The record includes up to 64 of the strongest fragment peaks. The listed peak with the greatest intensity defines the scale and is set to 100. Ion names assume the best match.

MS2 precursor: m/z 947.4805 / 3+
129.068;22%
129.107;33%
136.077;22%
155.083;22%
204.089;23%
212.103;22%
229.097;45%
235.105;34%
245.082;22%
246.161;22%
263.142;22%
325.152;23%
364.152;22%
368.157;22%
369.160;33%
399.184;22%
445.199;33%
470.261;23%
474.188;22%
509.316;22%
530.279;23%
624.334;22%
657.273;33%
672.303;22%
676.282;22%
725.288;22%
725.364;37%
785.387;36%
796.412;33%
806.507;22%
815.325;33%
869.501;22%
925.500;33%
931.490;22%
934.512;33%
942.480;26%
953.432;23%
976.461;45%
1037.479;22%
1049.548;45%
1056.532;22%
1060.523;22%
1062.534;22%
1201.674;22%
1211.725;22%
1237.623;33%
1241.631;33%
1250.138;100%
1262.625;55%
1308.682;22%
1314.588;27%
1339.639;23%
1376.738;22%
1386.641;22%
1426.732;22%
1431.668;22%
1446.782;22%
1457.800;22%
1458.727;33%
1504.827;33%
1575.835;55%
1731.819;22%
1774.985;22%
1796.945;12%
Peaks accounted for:
  246.16 y2 +AR
  934.51 y8
  1049.55 y9 +D
  1262.63 y11 +NV
  1446.78 y13 +AI
  1575.84 y14 +E
  1774.99 y16 +AK
  931.49 y17²⁺ +S
  1250.14 y22²⁺
  229.10 b2 +NN
  1241.63 y22-NH3²⁺
  325.15 b3-NH3
  136.08 Imm-Y
Potential peptides:
1) NNIPYFETSAKEAINVDQAFQTIAR | highly likely
Mods: none
Elemental formula: C126H194N34O41
Calculated mass: 2839.4141 Da

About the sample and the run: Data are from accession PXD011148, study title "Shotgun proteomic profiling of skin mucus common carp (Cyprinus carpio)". The sample under study is from Cyprinus carpio. Sample conditions: material: skin mucus; treatment: Ichthyophthirius multifiliis exposure by cohabitation; time: 1 day post-exposure; group: exposed 1 day. enzyme=trypsin. The data come from TripleTOF 5600.